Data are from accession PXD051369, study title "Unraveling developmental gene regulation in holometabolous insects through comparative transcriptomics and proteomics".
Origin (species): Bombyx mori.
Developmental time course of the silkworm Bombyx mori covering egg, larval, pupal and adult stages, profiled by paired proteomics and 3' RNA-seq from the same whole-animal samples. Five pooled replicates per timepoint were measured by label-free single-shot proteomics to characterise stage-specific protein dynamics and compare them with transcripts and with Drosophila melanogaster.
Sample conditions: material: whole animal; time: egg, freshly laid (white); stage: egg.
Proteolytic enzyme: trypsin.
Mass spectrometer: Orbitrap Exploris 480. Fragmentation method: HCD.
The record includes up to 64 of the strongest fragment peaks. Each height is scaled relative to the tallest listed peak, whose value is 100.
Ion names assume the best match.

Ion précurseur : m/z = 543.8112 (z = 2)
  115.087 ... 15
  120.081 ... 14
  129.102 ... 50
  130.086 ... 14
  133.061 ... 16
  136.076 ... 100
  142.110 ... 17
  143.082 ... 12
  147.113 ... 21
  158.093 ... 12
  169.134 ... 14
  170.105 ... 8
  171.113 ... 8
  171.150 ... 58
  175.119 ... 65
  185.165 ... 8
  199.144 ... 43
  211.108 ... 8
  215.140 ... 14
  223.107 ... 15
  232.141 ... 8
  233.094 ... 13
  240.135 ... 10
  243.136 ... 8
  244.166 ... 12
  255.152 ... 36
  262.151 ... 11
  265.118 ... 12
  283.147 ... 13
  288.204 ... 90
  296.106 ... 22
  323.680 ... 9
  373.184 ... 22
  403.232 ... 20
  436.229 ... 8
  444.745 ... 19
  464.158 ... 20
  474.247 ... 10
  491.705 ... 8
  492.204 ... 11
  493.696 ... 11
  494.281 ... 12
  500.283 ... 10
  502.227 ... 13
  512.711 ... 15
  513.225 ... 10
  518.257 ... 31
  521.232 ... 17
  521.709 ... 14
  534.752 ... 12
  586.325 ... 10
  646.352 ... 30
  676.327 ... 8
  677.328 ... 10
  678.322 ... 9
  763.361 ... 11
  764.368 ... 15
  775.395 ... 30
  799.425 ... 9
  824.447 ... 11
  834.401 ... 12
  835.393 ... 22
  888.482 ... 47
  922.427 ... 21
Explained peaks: 175.119 = y1; 288.204 = y2; 403.232 = y3; 518.257 = y4; 646.352 = y5; 323.680 = y5^2+; 775.395 = y6; 888.482 = y7; 444.745 = y7^2+; 494.281 = y8^2+; 199.144 = b2; 799.425 = b7; 158.093 = y1-NH3; 436.229 = y7-NH3^2+; 171.150 = a2
Match: VVLEKN[+0.9840]DLR
Chance of being right: 0.99
Molecular formula: C47H83N13O16 | Order not shown by the fragments: none